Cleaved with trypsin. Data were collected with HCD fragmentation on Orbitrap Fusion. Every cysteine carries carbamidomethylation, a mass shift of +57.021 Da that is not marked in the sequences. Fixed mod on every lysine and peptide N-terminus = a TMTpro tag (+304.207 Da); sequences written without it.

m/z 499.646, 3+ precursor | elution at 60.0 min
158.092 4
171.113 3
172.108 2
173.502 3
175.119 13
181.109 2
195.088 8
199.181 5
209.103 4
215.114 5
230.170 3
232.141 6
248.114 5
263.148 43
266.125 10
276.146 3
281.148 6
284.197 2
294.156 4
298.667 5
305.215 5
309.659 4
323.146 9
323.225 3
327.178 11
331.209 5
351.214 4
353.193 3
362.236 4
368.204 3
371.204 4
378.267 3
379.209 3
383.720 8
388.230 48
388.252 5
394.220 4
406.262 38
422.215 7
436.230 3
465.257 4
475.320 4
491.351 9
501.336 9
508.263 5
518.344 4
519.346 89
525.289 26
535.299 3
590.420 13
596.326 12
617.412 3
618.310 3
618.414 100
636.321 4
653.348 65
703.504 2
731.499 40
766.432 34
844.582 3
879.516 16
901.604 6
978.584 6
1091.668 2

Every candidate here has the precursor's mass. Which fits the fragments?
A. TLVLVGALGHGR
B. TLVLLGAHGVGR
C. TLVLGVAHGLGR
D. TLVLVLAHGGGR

B, i.e. TLVLLGAHGVGR.

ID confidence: almost certain, 99%
Annotated peaks: 158.09 y1-17 | 171.11 int(LG) | 175.12 y1 | 181.11 int(AH-28) | 195.09 int(HG) | 209.10 int(AH) | 215.11 y2-17 | 232.14 y2 | 263.15 y5^2 | 266.13 int(GAH) | 284.20 int(LLG) | 294.16 int(HGV) | 298.67 y6^2 | 305.22 cleaved tag | 323.15 int(GAHG) | 327.18 y7^2 | 331.21 y3 | 371.20 y4-17 | 378.27 a1 | 379.21 int(LGAH) | 383.72 y8^2 | 388.23 y4 | 406.26 b1 | 491.35 a2 | 501.34 b2-18 | 508.26 y5-17 | 519.35 b2 | 525.29 y5 | 590.42 a3 | 596.33 y6 | 618.41 b3 | 636.32 y7-17 | 653.35 y7 | 703.50 a4 | 731.50 b4 | 766.43 y8 | 844.58 b5 | 879.52 y9 | 901.60 b6 | 978.58 y10 | 1091.67 y11